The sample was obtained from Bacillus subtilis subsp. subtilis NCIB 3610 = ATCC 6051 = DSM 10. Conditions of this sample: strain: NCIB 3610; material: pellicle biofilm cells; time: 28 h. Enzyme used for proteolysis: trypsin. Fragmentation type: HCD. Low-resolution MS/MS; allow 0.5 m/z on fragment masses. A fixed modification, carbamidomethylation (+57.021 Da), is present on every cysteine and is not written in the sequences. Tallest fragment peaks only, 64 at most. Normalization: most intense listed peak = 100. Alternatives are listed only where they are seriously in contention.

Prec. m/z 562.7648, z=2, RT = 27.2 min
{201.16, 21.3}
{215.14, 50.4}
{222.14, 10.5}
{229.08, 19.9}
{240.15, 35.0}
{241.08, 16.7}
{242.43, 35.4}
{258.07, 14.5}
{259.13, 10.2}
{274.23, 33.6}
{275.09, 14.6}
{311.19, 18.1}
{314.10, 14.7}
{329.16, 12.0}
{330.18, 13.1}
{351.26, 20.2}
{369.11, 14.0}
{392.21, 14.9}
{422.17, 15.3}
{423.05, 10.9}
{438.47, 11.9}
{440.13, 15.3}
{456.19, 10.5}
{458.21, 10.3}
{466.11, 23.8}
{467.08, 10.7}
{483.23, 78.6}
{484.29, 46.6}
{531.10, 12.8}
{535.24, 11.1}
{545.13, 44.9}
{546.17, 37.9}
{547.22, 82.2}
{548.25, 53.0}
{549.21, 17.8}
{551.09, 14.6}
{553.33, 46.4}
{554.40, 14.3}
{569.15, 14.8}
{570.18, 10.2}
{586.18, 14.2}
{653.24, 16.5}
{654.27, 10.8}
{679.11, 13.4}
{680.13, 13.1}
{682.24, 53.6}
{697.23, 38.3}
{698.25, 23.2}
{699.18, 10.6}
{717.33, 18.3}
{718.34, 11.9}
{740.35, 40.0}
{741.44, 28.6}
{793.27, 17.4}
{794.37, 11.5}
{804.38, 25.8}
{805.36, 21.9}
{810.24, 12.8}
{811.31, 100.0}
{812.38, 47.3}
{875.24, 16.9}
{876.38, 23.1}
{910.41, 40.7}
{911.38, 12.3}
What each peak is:
mz,ion
215.14,b2+
314.10,b3+
392.21,y3-NH3+
466.11,y4+
535.24,y5-H2O+
553.33,y5+
554.40,y5+ isotope
682.24,y6+
811.31,y7+
812.38,y7+ isotope
910.41,y8+
911.38,y8+ isotope
ID: DVVEESGFSR
Conf.: 99%
Modified residues: none
Elemental formula: C47H73N13O19
Theoretical neutral mass: 1123.5146 Da
Precursor error: +0.4 ppm
Matched intensity: 27%
Backbone bonds with an ion: 5 of 9
Observed mass: 1123.515 Da
Order not shown by the fragments: D1-V2, G7-R10